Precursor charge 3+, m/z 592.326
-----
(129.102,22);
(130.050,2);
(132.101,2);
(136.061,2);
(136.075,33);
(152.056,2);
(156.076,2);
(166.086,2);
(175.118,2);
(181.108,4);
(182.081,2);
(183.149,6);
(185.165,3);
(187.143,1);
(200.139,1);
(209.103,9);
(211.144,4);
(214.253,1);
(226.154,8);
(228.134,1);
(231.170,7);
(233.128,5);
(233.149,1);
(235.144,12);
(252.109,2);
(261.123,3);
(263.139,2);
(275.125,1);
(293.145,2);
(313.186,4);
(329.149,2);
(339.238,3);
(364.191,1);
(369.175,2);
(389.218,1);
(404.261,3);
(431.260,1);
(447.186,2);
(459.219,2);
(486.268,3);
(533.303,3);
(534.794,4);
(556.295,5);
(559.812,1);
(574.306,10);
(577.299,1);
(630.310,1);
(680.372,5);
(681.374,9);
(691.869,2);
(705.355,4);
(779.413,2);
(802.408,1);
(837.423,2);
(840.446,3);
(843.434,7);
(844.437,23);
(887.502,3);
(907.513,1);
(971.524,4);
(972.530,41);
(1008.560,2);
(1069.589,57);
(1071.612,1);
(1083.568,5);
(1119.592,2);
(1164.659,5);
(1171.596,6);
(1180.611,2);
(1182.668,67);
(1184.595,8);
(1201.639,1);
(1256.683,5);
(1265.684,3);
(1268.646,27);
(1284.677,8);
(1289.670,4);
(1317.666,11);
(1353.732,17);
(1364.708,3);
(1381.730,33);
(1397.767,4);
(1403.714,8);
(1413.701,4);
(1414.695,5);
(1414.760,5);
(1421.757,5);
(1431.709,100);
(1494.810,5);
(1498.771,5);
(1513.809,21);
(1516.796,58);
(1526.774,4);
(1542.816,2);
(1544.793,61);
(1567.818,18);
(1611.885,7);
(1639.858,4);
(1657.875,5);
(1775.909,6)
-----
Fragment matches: {"231.17": "y2+", "1611.89": "y14+", "261.12": "b2+", "577.30": "b5+", "705.36": "b6+", "802.41": "b7+", "1180.61": "b10+", "1317.67": "b11+", "1431.71": "b12+", "1544.79": "b13+", "1657.88": "b14+", "459.22": "b4-NH3+", "1413.70": "b12-H2O+", "1414.70": "b12-NH3+", "1526.77": "b13-H2O+", "1639.86": "b14-H2O+", "233.13": "a2+", "1289.67": "a11+", "1403.71": "a12+", "1516.80": "a13+", "313.19": "internal PSK", "136.08": "imm. Y"}
Assignment: YPSKTQPLQHHNLLV
Reliability: high
Modifications: none | Molecular formula: C81H127N23O22 | Matched intensity: 37% | Bonds covered: 10 of 14 | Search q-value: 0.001 | Observed mass: 1773.956 Da | Residues whose order the peaks leave open: S3-T5, L8-H10

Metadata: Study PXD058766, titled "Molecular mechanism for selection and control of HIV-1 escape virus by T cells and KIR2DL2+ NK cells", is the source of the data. The study covers Homo sapiens and Human immunodeficiency virus 1. Experimental condition: strain: CD4.221-C*12:02; material: B lymphoblastoid cells; treatment: HIV-1 NL4-3 infection; genotype: virus wild type; time: 3 days post infection; extract: HLA class I peptides (W6/32 immunoprecipitation); fraction: odd fraction pool. The peptides were not produced by a protease digestion step. Data were collected on Q Exactive HF.